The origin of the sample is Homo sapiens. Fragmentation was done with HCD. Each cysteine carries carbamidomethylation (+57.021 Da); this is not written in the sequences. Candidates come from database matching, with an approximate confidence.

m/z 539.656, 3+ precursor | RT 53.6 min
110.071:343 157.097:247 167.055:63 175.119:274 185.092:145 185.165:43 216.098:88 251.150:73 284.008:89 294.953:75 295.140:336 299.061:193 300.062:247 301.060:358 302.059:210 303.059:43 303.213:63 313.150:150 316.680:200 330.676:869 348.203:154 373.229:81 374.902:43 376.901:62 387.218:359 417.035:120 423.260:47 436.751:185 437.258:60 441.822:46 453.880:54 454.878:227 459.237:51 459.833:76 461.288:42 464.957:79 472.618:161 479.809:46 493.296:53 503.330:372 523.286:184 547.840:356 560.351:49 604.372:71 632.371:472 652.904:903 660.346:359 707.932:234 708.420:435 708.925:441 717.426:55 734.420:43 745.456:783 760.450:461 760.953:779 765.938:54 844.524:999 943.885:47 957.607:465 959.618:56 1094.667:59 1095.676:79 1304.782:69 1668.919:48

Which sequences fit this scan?
* PSQPLHIVLESLKR (confidence 0.99)

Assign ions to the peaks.
175.119,y1 +R
303.213,y2 +K
503.330,y4 +SL
632.371,y5 +E
745.456,y6 +L
373.229,y6^2
844.524,y7 +V
957.607,y8 +I
1094.667,y9 +H
547.840,y9^2
652.904,y11^2 +PL
760.450,y13^2 +SQ
185.092,b2 +PS
313.150,b3 +Q
523.286,b5 +PL
660.346,b6 +H
330.676,b6^2
387.218,b7^2 +I
436.751,b8^2 +V
493.296,b9^2 +L
707.932,y12-H2O^2
708.420,y12-NH3^2
295.140,b3-H2O
157.097,a2
216.098,SQ internal
251.150,LH internal
348.203,PLH internal
461.288,PLHI internal
560.351,PLHIV internal
110.071,H immonium
708.925,y12-NH3^2 M+1
760.953,y13^2 M+1
1095.676,y9 M+1

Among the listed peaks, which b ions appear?
b2, b3, b5, b6, b7, b8 and b9.

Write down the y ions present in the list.
y1, y2, y4, y5, y6, y7, y8, y9, y11 and y13.